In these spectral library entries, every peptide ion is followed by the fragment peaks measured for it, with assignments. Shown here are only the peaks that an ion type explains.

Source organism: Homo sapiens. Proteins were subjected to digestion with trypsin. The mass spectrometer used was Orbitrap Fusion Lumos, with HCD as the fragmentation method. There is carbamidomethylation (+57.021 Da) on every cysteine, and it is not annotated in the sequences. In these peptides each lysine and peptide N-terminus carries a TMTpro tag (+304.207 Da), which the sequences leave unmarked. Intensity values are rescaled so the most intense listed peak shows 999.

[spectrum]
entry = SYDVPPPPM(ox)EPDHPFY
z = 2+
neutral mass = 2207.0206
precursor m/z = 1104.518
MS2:
110.071:103 [immonium H] 305.215:80 [intact tag] 329.150:43 [y2] 350.146:81 [internal PDH] 392.246:103 [b1] 426.203:63 [y3] 527.315:55 [a2] 545.252:65 [y4-H2O]
563.260:47 [y4] 568.244:44 [internal PPPM(ox)E] 665.294:70 [internal PPPPM(ox)E] 670.337:999 [b3] 678.289:47 [y5] 741.412:105 [a4] 769.405:735 [b4] 775.341:126 [y6]
866.458:237 [b5] 891.927:56 [b13++] 963.508:99 [b6] 1072.517:176 [p-CH4SO++] 1084.467:76 [y9-CH4SO] 1148.471:53 [y9] 1181.525:239 [y10-CH4SO] 1245.525:116 [y10]
1278.578:168 [y11-CH4SO] 1342.580:71 [y11] 1375.631:371 [y12-CH4SO] 1439.632:139 [y12] 1474.696:47 [y13-CH4SO] 1752.787:60 [y15-CH4SO]
Est. probability: 0.98